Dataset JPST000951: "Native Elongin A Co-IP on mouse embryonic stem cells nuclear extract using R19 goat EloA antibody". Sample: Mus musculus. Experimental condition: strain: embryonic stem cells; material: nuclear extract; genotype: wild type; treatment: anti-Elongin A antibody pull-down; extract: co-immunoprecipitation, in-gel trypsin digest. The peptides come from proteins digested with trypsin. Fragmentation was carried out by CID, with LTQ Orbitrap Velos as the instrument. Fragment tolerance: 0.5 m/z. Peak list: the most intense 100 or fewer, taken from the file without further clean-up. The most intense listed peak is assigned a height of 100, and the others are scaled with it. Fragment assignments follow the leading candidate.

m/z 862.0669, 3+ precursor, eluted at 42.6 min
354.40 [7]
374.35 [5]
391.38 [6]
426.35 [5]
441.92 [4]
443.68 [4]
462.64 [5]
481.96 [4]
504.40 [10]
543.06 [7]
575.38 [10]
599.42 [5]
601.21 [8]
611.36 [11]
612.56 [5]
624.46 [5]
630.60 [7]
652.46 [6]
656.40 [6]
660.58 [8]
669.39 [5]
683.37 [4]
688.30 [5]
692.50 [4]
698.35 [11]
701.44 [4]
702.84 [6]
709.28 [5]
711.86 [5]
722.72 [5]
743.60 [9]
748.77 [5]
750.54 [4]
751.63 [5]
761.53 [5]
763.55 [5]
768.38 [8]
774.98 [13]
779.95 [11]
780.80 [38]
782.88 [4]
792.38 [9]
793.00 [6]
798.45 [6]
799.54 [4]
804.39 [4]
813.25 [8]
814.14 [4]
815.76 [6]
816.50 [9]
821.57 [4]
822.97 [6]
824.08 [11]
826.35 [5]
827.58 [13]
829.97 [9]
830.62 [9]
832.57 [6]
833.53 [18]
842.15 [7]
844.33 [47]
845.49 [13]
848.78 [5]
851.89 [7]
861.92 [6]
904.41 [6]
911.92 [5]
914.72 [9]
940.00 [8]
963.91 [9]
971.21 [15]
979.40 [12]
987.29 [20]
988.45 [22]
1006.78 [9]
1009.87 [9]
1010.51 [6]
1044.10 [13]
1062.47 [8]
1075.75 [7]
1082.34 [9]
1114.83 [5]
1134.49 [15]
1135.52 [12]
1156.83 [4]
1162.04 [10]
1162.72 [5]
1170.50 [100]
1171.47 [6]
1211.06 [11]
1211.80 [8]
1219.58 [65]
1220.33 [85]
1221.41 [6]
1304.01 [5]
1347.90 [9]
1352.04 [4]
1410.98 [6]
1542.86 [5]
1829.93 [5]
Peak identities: 688.30 y6, 987.29 y19++, 1044.10 y20++ +L, 611.36 b6, 599.42 b11++, 711.86 b13++ +PQ, 813.25 b15++ +DS, 1134.49 b22++, 1170.50 b23++ +A, 1219.58 b24++ +V
Candidate: SSPPELPDVM(+15.99)KPQDSGGSANEQAVQ (strong, 85%) / something else (very weak, 15%)
Chemical formula: C106H170N30O43S
Precursor mass error: +1.2 ppm
Source protein: Elongin-B (Elob, P62869)
Protein's organism: Mus musculus
Neutral mass: 2583.179 Da
Order not shown by the fragments: S1-E5, P7-K11, P12-Q13, D14-S15, G16-A19, N20-Q22